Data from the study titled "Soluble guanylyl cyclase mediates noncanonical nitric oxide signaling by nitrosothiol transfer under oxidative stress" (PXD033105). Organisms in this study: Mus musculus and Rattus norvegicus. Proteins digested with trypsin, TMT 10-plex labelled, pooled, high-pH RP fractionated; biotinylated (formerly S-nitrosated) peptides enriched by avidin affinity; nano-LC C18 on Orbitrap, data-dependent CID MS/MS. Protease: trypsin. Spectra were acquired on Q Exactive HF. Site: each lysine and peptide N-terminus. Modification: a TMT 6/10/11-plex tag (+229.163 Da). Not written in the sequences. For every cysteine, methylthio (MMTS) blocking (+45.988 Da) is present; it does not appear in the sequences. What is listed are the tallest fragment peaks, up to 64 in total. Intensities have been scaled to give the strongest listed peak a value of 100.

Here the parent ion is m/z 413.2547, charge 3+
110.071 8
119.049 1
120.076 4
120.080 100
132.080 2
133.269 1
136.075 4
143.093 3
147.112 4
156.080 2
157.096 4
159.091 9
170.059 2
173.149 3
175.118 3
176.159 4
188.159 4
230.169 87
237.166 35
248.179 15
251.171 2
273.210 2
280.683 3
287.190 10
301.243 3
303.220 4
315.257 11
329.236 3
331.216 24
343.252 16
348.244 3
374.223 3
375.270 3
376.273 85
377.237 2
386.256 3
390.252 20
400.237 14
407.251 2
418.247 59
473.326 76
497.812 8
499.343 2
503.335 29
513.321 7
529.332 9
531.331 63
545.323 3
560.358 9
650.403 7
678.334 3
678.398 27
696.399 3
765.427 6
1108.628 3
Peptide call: TSLFSPK (prob. 99%)
Elemental formula: C52[13C]8H98N10[15N]2O15 | Theoretical neutral mass: 1236.7484 Da | Error: -4.9 ppm | Matched intensity: 80% | Residues the ladder does not order: none
Peak assignments:
120.080: immonium F
230.169: tag ion
376.273: y1
473.326: y2
531.331: b3
418.247: b2
237.166: y2++
503.335: a3
678.398: b4
331.216: b1
390.252: a2
400.237: b2-H2O
560.358: y3
513.321: b3-H2O
650.403: a4
765.427: b5
303.220: a1
280.683: y3++
407.251: p-H2O+++